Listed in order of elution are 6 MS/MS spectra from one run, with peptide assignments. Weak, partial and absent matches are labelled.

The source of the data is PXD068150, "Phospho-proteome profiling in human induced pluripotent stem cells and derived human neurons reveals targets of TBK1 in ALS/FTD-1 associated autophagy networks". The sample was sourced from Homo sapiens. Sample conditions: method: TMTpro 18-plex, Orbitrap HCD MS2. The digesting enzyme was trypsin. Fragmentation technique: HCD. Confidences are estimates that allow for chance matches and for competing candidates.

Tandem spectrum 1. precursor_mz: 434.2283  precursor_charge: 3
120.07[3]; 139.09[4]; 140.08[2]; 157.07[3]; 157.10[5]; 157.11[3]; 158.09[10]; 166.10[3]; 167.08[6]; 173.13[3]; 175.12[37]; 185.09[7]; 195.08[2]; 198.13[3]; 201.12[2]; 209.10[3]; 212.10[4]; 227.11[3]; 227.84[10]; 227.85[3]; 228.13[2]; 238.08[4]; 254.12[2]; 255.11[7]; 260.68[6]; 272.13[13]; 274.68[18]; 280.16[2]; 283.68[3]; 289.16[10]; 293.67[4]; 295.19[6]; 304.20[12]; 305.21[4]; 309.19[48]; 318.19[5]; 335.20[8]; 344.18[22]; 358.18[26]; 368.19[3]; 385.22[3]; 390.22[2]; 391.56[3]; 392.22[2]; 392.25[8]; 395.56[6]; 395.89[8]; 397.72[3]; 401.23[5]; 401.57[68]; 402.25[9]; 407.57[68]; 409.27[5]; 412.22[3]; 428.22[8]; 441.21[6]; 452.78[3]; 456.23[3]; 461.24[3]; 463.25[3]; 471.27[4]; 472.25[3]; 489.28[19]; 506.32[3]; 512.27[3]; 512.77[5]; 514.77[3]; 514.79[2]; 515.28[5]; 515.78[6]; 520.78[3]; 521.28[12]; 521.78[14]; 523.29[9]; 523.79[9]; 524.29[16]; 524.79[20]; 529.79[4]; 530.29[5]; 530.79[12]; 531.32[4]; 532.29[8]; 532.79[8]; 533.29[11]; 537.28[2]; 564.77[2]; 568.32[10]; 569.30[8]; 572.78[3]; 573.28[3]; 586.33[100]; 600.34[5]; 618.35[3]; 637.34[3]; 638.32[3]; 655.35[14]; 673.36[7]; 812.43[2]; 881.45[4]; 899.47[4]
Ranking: {"(+304.21)-SRS(+79.97)PSLNR": "high"}
Mods: a TMTpro tag on the N-terminus and phosphorylation on S3
Calculated monoisotopic mass: 1299.6621 Da
Bonds covered: 7 of 7
Stretches of unproven order: none
Labelled peaks:
- internal PS-CO, 157.10
- y1-H2O, 157.11
- y1-NH3, 158.09
- internal PS-H2O, 167.08
- internal SL-CO, 173.13
- y1, 175.12
- internal PS, 185.09
- internal SL, 201.12
- internal LN, 228.13
- y2-NH3, 272.13
- b2²⁺, 274.68
- y2, 289.16
- y5²⁺, 293.67
- cleaved tag, 305.21
- b3-H3PO4²⁺, 309.19
- b3²⁺, 358.18
- y3-NH3, 385.22
- b1, 392.25
- b5-H3PO4²⁺, 401.23
- precursor-H3PO4³⁺, 401.57
- y3, 402.25
- internal PSLN, 412.22
- precursor-H2O³⁺, 428.22
- b5-H2O²⁺, 441.21
- y4-H2O, 471.27
- y4-NH3, 472.25
- y4, 489.28
- b7-H3PO4²⁺, 514.79
- b2-NH3, 531.32
- y5-H2O, 568.32
- y5-NH3, 569.30
- y5, 586.33
- y6-H3PO4, 655.35

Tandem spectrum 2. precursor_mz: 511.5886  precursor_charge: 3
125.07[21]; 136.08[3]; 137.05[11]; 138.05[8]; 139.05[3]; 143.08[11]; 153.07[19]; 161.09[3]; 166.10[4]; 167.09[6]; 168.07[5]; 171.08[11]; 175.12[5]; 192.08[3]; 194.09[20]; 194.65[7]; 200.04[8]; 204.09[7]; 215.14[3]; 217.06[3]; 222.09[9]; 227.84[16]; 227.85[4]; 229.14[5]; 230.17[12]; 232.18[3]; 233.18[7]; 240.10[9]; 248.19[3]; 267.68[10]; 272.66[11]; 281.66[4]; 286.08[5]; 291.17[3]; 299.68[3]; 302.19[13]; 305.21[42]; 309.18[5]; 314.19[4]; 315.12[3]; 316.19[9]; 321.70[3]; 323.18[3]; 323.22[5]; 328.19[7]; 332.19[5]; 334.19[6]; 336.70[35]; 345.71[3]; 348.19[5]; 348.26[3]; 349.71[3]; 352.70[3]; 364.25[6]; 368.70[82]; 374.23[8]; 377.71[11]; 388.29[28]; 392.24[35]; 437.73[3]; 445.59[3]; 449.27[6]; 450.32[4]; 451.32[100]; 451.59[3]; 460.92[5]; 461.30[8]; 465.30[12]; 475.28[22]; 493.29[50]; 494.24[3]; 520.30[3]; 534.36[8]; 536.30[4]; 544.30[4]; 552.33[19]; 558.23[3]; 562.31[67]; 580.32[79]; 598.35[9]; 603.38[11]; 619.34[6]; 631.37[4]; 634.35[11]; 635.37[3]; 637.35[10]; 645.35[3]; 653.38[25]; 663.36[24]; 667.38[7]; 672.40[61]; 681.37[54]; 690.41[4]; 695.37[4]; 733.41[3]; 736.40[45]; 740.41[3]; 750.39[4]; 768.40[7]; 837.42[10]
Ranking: {"(+304.21)-STSTSS(+79.97)M(+15.99)K(+304.21)": "high"}
Mods: a TMTpro tag on the N-terminus, phosphorylation on S6, oxidation on M7 and a TMTpro tag on K8
Calculated monoisotopic mass: 1531.7450 Da
Bonds covered: 7 of 7
Stretches of unproven order: none
Labelled peaks:
- y2-CH4SO²⁺, 267.68
- y2-NH3²⁺, 291.17
- y2²⁺, 299.68
- cleaved tag, 305.21
- y3-H3PO4²⁺, 334.19
- a1, 364.25
- y4-H3PO4²⁺, 377.71
- b1, 392.24
- y1, 451.32
- a2, 465.30
- b2-H2O, 475.28
- b2, 493.29
- y2-CH4SO, 534.36
- a3, 552.33
- b3-H2O, 562.31
- b3, 580.32
- y2, 598.35
- a4, 653.38
- b4-H2O, 663.36
- y3-H3PO4, 667.38
- b4, 681.37
- a5, 740.41
- b5-H2O, 750.39
- b5, 768.40
- b6-H3PO4, 837.42

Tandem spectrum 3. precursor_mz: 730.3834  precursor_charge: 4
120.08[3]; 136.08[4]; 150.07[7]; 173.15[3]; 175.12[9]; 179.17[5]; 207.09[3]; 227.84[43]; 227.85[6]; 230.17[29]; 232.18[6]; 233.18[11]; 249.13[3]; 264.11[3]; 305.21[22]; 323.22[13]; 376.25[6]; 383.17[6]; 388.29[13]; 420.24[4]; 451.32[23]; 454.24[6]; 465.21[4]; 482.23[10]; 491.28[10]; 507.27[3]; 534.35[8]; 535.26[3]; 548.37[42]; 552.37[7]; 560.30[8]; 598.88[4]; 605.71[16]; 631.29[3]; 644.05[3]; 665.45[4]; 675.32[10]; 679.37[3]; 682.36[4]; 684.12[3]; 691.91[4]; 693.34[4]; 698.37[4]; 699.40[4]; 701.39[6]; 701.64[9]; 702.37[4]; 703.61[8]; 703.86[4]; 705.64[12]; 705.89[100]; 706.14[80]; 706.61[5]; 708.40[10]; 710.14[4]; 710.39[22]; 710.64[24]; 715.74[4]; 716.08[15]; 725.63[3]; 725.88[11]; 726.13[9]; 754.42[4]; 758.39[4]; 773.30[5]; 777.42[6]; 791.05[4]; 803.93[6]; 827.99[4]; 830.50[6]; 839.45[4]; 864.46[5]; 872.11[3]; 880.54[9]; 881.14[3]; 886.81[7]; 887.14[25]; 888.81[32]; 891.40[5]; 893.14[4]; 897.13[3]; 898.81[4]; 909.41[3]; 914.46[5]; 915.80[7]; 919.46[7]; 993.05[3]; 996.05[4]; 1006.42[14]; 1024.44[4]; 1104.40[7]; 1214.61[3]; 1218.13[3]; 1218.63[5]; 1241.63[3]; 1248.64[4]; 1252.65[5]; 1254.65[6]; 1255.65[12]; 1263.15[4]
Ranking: {"(+304.21)-ADS(+79.97)DSEDK(+304.21)GEESK(+304.21)PK(+304.21)": "medium", "(+304.21)-ADSDS(+79.97)EDK(+304.21)GEESK(+304.21)PK(+304.21)": "very low"}
The doubt is over which residue is modified.
Labelled peaks under the best match:
- cleaved tag, 305.21
- b1, 376.25
- y1, 451.32
- b2, 491.28
- y4²⁺, 534.35
- y2, 548.37
- b3-H3PO4, 560.30
- y5²⁺, 598.88
- y8³⁺, 605.71
- y9³⁺, 644.05
- b4-H3PO4, 675.32
- y7²⁺, 691.91
- precursor-H3PO4⁴⁺, 705.89
- precursor-H3PO4⁴⁺ isotope, 706.14
- y11³⁺, 716.08
- precursor-H2O⁴⁺, 725.88
- precursor-NH3⁴⁺, 726.13
- y12³⁺, 754.42
- b4, 773.30
- b13³⁺, 791.05
- b6-H3PO4, 891.40
- b7-H3PO4, 1006.42
- b7, 1104.40
- y13²⁺, 1214.61

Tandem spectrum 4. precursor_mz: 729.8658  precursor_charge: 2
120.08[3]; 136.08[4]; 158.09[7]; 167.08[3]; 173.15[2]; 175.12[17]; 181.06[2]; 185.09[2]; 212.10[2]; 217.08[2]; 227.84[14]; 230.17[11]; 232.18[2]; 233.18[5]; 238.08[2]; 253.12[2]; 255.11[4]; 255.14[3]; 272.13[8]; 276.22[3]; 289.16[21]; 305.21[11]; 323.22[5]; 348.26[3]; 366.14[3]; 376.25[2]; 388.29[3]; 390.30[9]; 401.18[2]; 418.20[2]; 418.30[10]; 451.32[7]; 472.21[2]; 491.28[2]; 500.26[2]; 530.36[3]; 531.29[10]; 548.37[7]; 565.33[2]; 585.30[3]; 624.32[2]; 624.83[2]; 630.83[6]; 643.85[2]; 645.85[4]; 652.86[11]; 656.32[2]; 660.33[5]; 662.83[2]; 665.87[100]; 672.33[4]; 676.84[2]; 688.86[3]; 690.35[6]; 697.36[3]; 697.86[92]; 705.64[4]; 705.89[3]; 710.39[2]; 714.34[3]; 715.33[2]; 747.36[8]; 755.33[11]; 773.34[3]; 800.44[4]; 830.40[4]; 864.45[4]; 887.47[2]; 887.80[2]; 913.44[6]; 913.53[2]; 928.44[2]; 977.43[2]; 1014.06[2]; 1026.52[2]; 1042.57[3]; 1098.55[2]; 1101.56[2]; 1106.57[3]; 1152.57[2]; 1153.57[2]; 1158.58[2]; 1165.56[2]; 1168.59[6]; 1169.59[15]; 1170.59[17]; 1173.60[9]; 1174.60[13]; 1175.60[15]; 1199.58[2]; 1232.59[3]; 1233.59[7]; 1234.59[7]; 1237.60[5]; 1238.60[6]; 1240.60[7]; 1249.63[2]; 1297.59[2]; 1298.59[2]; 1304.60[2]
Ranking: {"(+304.21)-LM(+15.99)M(+15.99)SELENR": "high"}
Mods: a TMTpro tag on the N-terminus, oxidation on M2 and oxidation on M3
Calculated monoisotopic mass: 1457.7179 Da
Bonds covered: 8 of 8
Stretches of unproven order: none
Labelled peaks:
- y1-NH3, 158.09
- y1, 175.12
- y2-NH3, 272.13
- y2, 289.16
- cleaved tag, 305.21
- a1, 390.30
- y3-NH3, 401.18
- y3, 418.20
- b1, 418.30
- y4, 531.29
- b2, 565.33
- y5, 660.33
- precursor-CH4SO²⁺, 697.86
- y6, 747.36
- y7-CH4SO, 830.40
- b5-CH4SO, 864.45
- b5, 928.44
- y8-CH4SO, 977.43
- b7-CH4SO, 1106.57
- b7-H2O, 1152.57
- b7-H2O isotope, 1153.57

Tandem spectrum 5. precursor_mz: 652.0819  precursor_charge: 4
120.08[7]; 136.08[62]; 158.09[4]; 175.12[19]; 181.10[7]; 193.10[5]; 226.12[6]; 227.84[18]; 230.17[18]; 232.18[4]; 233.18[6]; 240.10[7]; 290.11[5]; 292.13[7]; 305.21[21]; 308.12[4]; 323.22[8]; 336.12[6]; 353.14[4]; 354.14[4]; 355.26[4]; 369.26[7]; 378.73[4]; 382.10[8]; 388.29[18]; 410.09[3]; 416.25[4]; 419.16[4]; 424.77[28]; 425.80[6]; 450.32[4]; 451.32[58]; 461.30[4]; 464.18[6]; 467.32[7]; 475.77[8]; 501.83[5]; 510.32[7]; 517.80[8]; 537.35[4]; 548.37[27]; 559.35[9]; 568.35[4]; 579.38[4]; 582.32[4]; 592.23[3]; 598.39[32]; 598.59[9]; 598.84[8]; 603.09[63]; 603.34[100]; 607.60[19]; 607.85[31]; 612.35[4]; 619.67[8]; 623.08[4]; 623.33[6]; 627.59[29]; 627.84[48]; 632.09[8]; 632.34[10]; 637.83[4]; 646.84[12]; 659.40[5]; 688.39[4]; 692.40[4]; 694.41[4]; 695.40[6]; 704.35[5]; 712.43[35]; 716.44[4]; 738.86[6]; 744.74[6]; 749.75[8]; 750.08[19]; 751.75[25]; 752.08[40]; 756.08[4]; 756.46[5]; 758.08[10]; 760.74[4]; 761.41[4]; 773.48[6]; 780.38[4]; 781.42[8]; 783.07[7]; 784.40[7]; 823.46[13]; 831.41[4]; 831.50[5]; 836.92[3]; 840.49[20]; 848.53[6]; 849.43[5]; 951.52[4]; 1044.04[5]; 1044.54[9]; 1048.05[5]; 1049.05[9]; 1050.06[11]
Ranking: {"(+304.21)-K(+304.21)LT(+79.97)S(+79.97)DEEGEPSGK(+304.21)R": "fairly high"}
Mods: a TMTpro tag on the N-terminus, a TMTpro tag on K1, phosphorylation on T3, phosphorylation on S4 and a TMTpro tag on K13
Calculated monoisotopic mass: 2604.3019 Da
Bonds covered: 8 of 13
Stretches of unproven order: T3-S4, G8-E9, P10-K13
Labelled peaks:
- y1-NH3, 158.09
- y1, 175.12
- cleaved tag, 305.21
- b1²⁺, 369.26
- y5-NH3²⁺, 416.25
- y5²⁺, 424.77
- b2²⁺, 425.80
- b3-H3PO4²⁺, 467.32
- y7²⁺, 517.80
- y8²⁺, 582.32
- precursor-H3PO4⁴⁺, 627.59
- precursor-H3PO4⁴⁺ isotope, 627.84
- y9-H2O²⁺, 637.83
- y9²⁺, 646.84
- y10²⁺, 704.35
- y11-H3PO4²⁺, 738.86
- y5-NH3, 831.50
- y5, 848.53

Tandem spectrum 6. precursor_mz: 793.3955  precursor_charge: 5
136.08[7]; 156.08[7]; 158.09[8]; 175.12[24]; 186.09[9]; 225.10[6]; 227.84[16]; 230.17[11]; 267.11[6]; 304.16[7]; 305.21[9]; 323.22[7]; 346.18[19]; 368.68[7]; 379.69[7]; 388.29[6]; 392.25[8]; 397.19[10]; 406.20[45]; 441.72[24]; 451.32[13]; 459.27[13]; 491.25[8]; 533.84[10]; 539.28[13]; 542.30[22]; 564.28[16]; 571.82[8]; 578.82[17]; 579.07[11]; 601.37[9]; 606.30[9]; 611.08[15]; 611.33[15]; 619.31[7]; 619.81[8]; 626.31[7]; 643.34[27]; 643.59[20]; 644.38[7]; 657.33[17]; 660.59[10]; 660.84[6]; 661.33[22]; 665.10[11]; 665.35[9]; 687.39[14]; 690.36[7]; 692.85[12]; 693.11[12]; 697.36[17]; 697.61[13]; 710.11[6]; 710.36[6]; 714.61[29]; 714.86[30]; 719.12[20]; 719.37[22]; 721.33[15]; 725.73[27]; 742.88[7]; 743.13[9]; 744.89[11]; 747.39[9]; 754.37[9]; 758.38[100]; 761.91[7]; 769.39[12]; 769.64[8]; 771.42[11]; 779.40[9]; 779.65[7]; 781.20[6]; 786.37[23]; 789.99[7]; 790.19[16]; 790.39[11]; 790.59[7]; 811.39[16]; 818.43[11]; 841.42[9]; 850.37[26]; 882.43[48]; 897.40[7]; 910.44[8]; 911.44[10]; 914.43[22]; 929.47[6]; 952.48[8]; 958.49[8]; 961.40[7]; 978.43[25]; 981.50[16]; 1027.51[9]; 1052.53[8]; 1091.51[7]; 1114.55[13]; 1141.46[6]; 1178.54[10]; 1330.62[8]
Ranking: {"(+304.21)-K(+304.21)LTDTSK(+304.21)DEENHEESESLQEDM(+15.99)LGNR": "fairly high"}
Mods: a TMTpro tag on the N-terminus, a TMTpro tag on K1, a TMTpro tag on K7 and oxidation on M22
Calculated monoisotopic mass: 3961.9633 Da
Bonds covered: 13 of 25
Stretches of unproven order: K1-D4, T5-D8, N11-E16, G24-N25
Labelled peaks:
- y1-NH3, 158.09
- y1, 175.12
- cleaved tag, 305.21
- y3, 346.18
- y4, 459.27
- b4²⁺, 533.84
- y5-CH4SO, 542.30
- b8³⁺, 601.37
- y5, 606.30
- b9³⁺, 644.38
- y6-CH4SO, 657.33
- b10³⁺, 687.39
- y6, 721.33
- y7-CH4SO, 786.37
- precursor-NH3⁵⁺, 789.99
- precursor-NH3⁵⁺ isotope, 790.19
- precursor-NH3⁵⁺ 2nd isotope, 790.39
- precursor-NH3⁵⁺ 3rd isotope, 790.59
- y7, 850.37
- y8-CH4SO, 914.43
- y8-NH3, 961.40
- y8, 978.43
- y9-CH4SO, 1027.51
- y9, 1091.51
- y10-CH4SO, 1114.55
- y10, 1178.54
- y12-CH4SO, 1330.62